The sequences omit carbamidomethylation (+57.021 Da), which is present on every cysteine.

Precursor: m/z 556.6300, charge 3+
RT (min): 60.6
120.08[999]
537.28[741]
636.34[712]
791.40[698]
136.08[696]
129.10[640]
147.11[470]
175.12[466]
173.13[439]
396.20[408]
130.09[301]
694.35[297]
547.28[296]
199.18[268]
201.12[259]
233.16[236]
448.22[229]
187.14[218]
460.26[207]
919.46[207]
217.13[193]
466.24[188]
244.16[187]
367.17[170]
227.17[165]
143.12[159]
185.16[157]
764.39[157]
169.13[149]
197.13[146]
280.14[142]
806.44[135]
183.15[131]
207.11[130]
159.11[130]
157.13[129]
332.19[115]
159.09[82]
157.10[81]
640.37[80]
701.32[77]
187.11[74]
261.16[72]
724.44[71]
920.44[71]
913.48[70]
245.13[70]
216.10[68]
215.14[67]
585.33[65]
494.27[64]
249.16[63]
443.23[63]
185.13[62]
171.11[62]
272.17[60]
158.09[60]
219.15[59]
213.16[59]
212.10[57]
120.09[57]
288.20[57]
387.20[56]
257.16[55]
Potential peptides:
  [+43.0058]-VHSVAVIGAPFSQGQK (confidence 99%)
Modified residues: carbamylation on the N-terminus
Monoisotopic mass: 1666.8791 Da
Share of listed intensity explained: 60%
Bond coverage: 12 of 15
Protein match: Arginase-2, mitochondrial (ARG2, P78540)
Location: 23-38
Taxon: Homo sapiens
Neutral mass: 1666.868 Da
Order taken from the database: V1-H2, S12-Q13, G14-Q15
Peak assignments: 147.11 y1, 332.19 y3, 547.28 y5, 694.35 y6, 791.40 y7, 396.20 y7^2+, 919.46 y9, 280.14 b2, 367.17 b3, 466.24 b4, 537.28 b5, 636.34 b6, 806.44 b8, 129.10 y1-18, 130.09 y1-17, 443.23 y4-17, 387.20 y7-18^2+, 448.22 b4-18, 143.12 internal VA-28, 159.11 internal SV-28, 171.11 internal VA, 185.16 internal VI-28, 187.11 internal SV, 213.16 internal VI, 216.10 internal SQ, 217.13 internal PF-28, 245.13 internal PF, 120.08 immonium F

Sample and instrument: Source organism: Homo sapiens. HEK293 protein digest; peptides focused on 7 cm IPG strips (pH 3-10 linear or other gradients), strips cut into pieces, peptides eluted and analysed by LC-MS/MS on a Q Exactive. The sample: run type: fraction series; strain: HEK293; material: cells; dose: 1 mg peptide; fraction: 06. Ion dissociation was performed by HCD.